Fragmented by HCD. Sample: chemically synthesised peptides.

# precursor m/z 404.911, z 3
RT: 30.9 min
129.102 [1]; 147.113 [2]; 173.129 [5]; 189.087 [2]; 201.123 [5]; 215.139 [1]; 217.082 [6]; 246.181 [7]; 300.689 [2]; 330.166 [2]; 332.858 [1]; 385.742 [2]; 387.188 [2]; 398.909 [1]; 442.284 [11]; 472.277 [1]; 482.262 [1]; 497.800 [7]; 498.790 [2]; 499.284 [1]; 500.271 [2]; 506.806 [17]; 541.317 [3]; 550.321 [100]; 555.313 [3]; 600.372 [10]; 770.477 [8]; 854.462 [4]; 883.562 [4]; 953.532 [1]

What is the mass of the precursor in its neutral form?
In daltons, 1211.711, from (m/z − 1.00728) × 3.

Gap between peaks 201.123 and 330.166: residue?
Here the gap is 129.043, a match for glutamate (E) with its residue mass of 129.043.

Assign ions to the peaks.
- 129.102: y1-H2O
- 147.113: y1
- 173.129: a2
- 189.087: int(SE-CO)
- 201.123: b2
- 217.082: int(SE)
- 246.181: y2
- 300.689: y5++
- 330.166: b3
- 385.742: y7++
- 387.188: int(SELG)
- 398.909: precursor-H2O+++
- 442.284: y8++
- 472.277: a5
- 482.262: b5-H2O
- 497.800: y9-H2O++
- 500.271: b5
- 506.806: y9++
- 541.317: y10-H2O++
- 550.321: y10++
- 600.372: y5
- 770.477: y7
- 883.562: y8

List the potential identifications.
ISELGLPKEVK
Estimated confidence: confident, 99%

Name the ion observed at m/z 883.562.
m/z: 883.562 | Ion: y8 | Description: the last 8 residues (LGLPKEVK), charge 1+

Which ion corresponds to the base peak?
The identity of the m/z 550.321 peak is y10++: the last 10 residues (SELGLPKEVK), charge 2+.